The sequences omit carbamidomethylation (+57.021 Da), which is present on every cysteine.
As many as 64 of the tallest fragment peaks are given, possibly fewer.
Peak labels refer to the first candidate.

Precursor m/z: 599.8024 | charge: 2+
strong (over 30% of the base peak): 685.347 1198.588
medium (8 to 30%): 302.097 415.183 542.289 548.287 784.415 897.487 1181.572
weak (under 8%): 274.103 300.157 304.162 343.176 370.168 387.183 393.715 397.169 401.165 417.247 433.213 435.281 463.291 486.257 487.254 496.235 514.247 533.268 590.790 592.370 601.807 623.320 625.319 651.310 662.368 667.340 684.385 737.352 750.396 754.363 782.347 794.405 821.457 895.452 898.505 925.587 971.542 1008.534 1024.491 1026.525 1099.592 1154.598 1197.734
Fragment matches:
ion	m/z
a3	274.103
int(GEL)	300.157
b3	302.097
y2	304.162
y5(2+)	343.176
b4-H2O	397.169
b4	415.183
y3	417.247
a5	486.257
b5-H2O	496.235
b5	514.247
y9(2+)	542.289
y4	548.287
p-H2O(2+)	590.790
a6	623.320
b6	651.310
y5-H2O	667.340
y5	685.347
b7	782.347
y6	784.415
b8	895.452
y7	897.487
y8-H2O	1008.534
b9	1024.491
y8	1026.525
p	1198.588
Likeliest peptide: N(deam)GELVHMLER
Certainty: 0.99
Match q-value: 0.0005
Order not shown by the fragments: none

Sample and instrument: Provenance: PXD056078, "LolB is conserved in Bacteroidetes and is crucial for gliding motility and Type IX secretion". Organism of origin: Flavobacterium johnsoniae. Proteins were digested with trypsin. Spectra from timsTOF Pro.